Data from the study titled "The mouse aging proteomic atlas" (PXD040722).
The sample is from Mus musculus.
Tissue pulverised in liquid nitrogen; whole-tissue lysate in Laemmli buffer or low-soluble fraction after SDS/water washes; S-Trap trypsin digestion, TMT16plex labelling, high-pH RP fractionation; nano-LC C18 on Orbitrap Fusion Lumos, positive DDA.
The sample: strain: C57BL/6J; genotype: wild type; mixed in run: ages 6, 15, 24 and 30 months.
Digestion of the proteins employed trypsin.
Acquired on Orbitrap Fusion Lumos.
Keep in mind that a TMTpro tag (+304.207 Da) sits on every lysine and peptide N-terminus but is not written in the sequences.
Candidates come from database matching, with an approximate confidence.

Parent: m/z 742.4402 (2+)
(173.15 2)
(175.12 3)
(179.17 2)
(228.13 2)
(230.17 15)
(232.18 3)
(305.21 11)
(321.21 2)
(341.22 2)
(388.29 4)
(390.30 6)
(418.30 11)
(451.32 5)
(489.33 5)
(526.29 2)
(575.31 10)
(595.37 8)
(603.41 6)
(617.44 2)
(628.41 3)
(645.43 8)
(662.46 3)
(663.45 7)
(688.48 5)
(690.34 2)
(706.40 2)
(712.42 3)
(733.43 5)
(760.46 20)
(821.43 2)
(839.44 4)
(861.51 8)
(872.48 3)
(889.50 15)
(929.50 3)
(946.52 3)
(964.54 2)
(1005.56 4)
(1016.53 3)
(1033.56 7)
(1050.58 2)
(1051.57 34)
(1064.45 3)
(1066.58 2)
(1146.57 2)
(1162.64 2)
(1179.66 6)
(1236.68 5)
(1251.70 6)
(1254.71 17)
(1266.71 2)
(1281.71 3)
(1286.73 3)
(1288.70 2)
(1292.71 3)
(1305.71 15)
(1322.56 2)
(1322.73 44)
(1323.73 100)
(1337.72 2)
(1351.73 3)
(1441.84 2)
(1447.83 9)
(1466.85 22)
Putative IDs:
  IARDEGSK (firm)
Mods: only the fixed ones
Error: +0.5 ppm
Share of listed intensity explained: 28%
Bond coverage: 7 of 7
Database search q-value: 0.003
Protein's organism: Mus musculus
Order taken from the database: none
Matched peaks:
(173.15 2) unassigned
(175.12 3) unassigned
(179.17 2) unassigned
(228.13 2) unassigned
(230.17 15) unassigned
(232.18 3) unassigned
(305.21 11) intact tag
(321.21 2) unassigned
(341.22 2) unassigned
(388.29 4) unassigned
(390.30 6) a1
(418.30 11) b1
(451.32 5) y1
(489.33 5) b2
(526.29 2) unassigned
(575.31 10) unassigned
(595.37 8) y3
(603.41 6) unassigned
(617.44 2) a3
(628.41 3) b3-NH3
(645.43 8) b3
(662.46 3) unassigned
(663.45 7) unassigned
(688.48 5) unassigned
(690.34 2) unassigned
(706.40 2) y4-H2O
(712.42 3) unassigned
(733.43 5) precursor-H2O++
(760.46 20) b4
(821.43 2) y5-H2O
(839.44 4) y5
(861.51 8) a5
(872.48 3) b5-NH3
(889.50 15) b5
(929.50 3) b6-NH3
(946.52 3) b6
(964.54 2) unassigned
(1005.56 4) a7
(1016.53 3) b7-NH3
(1033.56 7) b7
(1050.58 2) unassigned
(1051.57 34) unassigned
(1064.45 3) unassigned
(1066.58 2) y7
(1146.57 2) unassigned
(1162.64 2) unassigned
(1179.66 6) unassigned
(1236.68 5) unassigned
(1251.70 6) unassigned
(1254.71 17) unassigned
(1266.71 2) unassigned
(1281.71 3) unassigned
(1286.73 3) unassigned
(1288.70 2) unassigned
(1292.71 3) unassigned
(1305.71 15) unassigned
(1322.56 2) unassigned
(1322.73 44) unassigned
(1323.73 100) unassigned
(1337.72 2) unassigned
(1351.73 3) unassigned
(1441.84 2) unassigned
(1447.83 9) unassigned
(1466.85 22) unassigned